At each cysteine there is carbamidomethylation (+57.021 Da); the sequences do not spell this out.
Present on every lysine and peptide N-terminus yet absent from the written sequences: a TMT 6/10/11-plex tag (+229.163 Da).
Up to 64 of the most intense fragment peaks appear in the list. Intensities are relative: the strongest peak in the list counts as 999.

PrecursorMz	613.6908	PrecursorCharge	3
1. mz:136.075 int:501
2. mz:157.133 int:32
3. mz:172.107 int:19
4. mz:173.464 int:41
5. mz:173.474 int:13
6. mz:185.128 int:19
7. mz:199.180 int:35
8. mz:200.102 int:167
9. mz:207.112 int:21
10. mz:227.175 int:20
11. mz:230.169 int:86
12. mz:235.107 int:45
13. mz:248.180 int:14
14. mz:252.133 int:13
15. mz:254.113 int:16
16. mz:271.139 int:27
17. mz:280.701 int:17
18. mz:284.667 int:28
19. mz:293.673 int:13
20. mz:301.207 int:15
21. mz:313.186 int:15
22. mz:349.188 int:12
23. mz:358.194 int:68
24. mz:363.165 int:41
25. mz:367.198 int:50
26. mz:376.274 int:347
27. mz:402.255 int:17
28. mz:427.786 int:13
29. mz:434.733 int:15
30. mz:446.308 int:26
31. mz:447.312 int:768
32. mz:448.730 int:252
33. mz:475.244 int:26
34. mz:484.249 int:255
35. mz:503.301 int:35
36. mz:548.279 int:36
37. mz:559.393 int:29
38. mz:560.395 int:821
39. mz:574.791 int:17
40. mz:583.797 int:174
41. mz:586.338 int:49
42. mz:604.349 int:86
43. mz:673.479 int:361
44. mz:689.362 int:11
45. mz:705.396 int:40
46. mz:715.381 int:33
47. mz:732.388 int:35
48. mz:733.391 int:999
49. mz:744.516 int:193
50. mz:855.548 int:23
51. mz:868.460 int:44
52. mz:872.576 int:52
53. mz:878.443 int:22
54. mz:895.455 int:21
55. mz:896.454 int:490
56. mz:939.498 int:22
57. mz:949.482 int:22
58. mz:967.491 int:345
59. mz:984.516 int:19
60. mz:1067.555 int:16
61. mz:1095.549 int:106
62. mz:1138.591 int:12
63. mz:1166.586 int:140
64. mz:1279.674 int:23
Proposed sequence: ATTTEYAQAIIAK
Conf.: 0.99
PTMs: only the fixed ones
Formula: C77[13C]8H141N17[15N]2O25
Mass error: -2.7 ppm
Matched intensity: 84%
Bond coverage: 12 of 12
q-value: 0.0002
Species: Chaetomium thermophilum
Precursor neutral mass: 1838.051 Da
Residues the ladder does not order: none
Fragment annotation:
1. mz:136.075 int:501 Y immonium
2. mz:157.133 int:32 internal AI-CO
3. mz:172.107 int:19 internal AQ-CO
4. mz:173.464 int:41 none
5. mz:173.474 int:13 none
6. mz:185.128 int:19 internal AI
7. mz:199.180 int:35 internal II-CO
8. mz:200.102 int:167 internal AQ
9. mz:207.112 int:21 internal YA-CO
10. mz:227.175 int:20 internal II
11. mz:230.169 int:86 intact tag
12. mz:235.107 int:45 internal YA
13. mz:248.180 int:14 none
14. mz:252.133 int:13 none
15. mz:254.113 int:16 none
16. mz:271.139 int:27 internal AQA
17. mz:280.701 int:17 y3^2
18. mz:284.667 int:28 none
19. mz:293.673 int:13 none
20. mz:301.207 int:15 b1
21. mz:313.186 int:15 internal QAI
22. mz:349.188 int:12 none
23. mz:358.194 int:68 none
24. mz:363.165 int:41 internal YAQ
25. mz:367.198 int:50 none
26. mz:376.274 int:347 y1
27. mz:402.255 int:17 b2
28. mz:427.786 int:13 none
29. mz:434.733 int:15 none
30. mz:446.308 int:26 none
31. mz:447.312 int:768 y2
32. mz:448.730 int:252 none
33. mz:475.244 int:26 none
34. mz:484.249 int:255 none
35. mz:503.301 int:35 b3
36. mz:548.279 int:36 none
37. mz:559.393 int:29 none
38. mz:560.395 int:821 y3
39. mz:574.791 int:17 none
40. mz:583.797 int:174 none
41. mz:586.338 int:49 b4-H2O
42. mz:604.349 int:86 b4
43. mz:673.479 int:361 y4
44. mz:689.362 int:11 none
45. mz:705.396 int:40 a5
46. mz:715.381 int:33 b5-H2O
47. mz:732.388 int:35 none
48. mz:733.391 int:999 b5
49. mz:744.516 int:193 y5
50. mz:855.548 int:23 y6-NH3
51. mz:868.460 int:44 a6
52. mz:872.576 int:52 y6
53. mz:878.443 int:22 b6-H2O
54. mz:895.455 int:21 none
55. mz:896.454 int:490 b6
56. mz:939.498 int:22 a7
57. mz:949.482 int:22 b7-H2O
58. mz:967.491 int:345 b7
59. mz:984.516 int:19 none
60. mz:1067.555 int:16 a8
61. mz:1095.549 int:106 b8
62. mz:1138.591 int:12 a9
63. mz:1166.586 int:140 b9
64. mz:1279.674 int:23 b10

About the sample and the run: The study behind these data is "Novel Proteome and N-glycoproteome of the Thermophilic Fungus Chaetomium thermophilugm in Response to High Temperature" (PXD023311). The sample was prepared from Thermochaetoides thermophila. Digestion was done with trypsin. Instrument = Q Exactive Plus; fragmentation = HCD.